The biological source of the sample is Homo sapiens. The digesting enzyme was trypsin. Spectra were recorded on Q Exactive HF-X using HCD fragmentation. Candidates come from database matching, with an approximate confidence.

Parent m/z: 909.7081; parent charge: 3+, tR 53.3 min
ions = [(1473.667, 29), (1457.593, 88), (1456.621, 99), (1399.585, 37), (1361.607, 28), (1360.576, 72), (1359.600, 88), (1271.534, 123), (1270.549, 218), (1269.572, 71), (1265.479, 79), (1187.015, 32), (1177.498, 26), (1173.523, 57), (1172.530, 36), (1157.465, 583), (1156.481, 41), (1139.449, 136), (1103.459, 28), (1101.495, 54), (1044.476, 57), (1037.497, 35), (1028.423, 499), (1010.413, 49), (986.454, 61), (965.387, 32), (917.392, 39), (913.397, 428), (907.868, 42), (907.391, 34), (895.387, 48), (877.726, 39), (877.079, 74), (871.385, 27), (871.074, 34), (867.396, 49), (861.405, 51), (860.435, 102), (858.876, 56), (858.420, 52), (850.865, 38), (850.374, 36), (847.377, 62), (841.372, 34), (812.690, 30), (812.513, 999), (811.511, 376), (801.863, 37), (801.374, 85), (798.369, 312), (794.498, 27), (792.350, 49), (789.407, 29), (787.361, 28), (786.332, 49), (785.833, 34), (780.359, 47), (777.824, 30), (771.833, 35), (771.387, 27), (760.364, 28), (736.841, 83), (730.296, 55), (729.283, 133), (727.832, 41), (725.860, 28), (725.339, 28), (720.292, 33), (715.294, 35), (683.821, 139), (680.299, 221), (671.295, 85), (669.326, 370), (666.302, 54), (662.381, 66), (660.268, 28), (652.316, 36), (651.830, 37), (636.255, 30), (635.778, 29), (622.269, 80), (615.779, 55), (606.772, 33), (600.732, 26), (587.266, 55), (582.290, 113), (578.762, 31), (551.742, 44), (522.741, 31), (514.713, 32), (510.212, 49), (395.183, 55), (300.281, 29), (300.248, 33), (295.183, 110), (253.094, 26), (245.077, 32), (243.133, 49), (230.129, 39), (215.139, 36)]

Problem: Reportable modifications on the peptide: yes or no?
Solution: Yes, it bears a SILAC label on K5, phosphorylation on S7 and a heavy SILAC label on R23.

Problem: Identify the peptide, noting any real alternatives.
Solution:
1) WAHDK(+4)FS(ph)GEEGEIEDDESGTENR(+6) [very high, 99%]

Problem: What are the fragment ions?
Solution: [(295.183, "y2 +NR(+6)"), (582.290, "y5 +GTE"), (669.326, "y6 +S"), (798.369, "y7 +E"), (913.397, "y8 +D"), (1028.423, "y9 +D"), (514.713, "y9++"), (1157.465, "y10 +E"), (1270.549, "y11 +I"), (635.778, "y11++"), (1399.585, "y12 +E"), (1456.621, "y13 +G"), (395.183, "b3 +WAH"), (510.212, "b4 +D"), (789.407, "b6 +K(+4)F"), (636.255, "b10++"), (1457.593, "b12 +GE"), (729.283, "b12++"), (785.833, "b13++ +I"), (907.868, "b15++ +ED"), (965.387, "b16++ +D"), (780.359, "y7-H2O"), (895.387, "y8-H2O"), (1010.413, "y9-H2O"), (1139.449, "y10-H2O"), (771.387, "b6-H2O"), (858.420, "b7-H3PO4"), (1044.476, "b9-H3PO4"), (522.741, "b9-H3PO4++"), (1173.523, "b10-H3PO4"), (587.266, "b10-H3PO4++"), (615.779, "b11-H3PO4++"), (1359.600, "b12-H3PO4"), (680.299, "b12-H3PO4++"), (720.292, "b12-H2O++"), (736.841, "b13-H3PO4++"), (801.374, "b14-H3PO4++"), (858.876, "b15-H3PO4++"), (1103.459, "b20-H3PO4++"), (1265.479, "b22-NH3++"), (230.129, "a2"), (215.139, "internal EI-CO"), (243.133, "internal EI"), (245.077, "internal ED"), (253.094, "internal HD"), (786.332, "b13++ M+1")]

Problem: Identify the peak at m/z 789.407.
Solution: m/z 789.407: b6, the first 6 residues (WAHDKF), charge 1+.